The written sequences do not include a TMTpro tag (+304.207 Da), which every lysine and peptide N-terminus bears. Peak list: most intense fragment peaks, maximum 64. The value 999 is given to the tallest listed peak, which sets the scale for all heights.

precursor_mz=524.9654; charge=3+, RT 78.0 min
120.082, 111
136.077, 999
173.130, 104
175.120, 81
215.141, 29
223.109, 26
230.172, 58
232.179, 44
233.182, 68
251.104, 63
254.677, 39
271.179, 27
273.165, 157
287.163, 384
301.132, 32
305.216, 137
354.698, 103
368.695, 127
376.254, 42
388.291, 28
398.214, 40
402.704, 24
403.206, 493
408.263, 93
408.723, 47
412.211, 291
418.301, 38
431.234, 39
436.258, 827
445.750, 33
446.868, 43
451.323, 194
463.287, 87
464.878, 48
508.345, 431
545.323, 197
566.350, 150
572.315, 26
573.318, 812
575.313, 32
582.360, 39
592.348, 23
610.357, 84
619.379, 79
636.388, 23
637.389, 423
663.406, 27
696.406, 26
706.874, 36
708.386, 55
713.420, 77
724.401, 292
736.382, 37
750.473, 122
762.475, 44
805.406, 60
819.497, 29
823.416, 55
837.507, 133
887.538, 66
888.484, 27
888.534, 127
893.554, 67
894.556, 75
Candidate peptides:
- MHYSIEGK [99%]
Modified residues: only the fixed ones
Chemical formula: C58[13C]14H115N13[15N]4O19S
Error: +7.4 ppm
Share of listed intensity explained: 71%
Bond coverage: 7 of 7
Protein's organism: Mus musculus
Measured neutral mass: 1571.874 Da
Annotated peaks: 451.32 (y1), 508.35 (y2), 254.68 (y2++), 637.39 (y3), 750.47 (y4), 837.51 (y5), 436.26 (b1), 573.32 (b2), 287.16 (b2++), 736.38 (b3), 368.70 (b3++), 823.42 (b4), 412.21 (b4++), 619.38 (y3-H2O), 819.50 (y5-H2O), 805.41 (b4-H2O), 403.21 (b4-H2O++), 408.26 (a1), 545.32 (a2), 708.39 (a3), 223.11 (int. YS-CO), 251.10 (int. YS), 301.13 (int. HY), 136.08 (Imm-Y), 305.22 (whole tag)

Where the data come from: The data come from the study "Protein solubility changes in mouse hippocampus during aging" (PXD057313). The biological material was derived from Mus musculus. Sample conditions: run type: fraction series; material: hippocampus; fraction: 6. The digestion used trypsin. Tandem mass spectra were obtained on Orbitrap Exploris 480 by means of HCD fragmentation.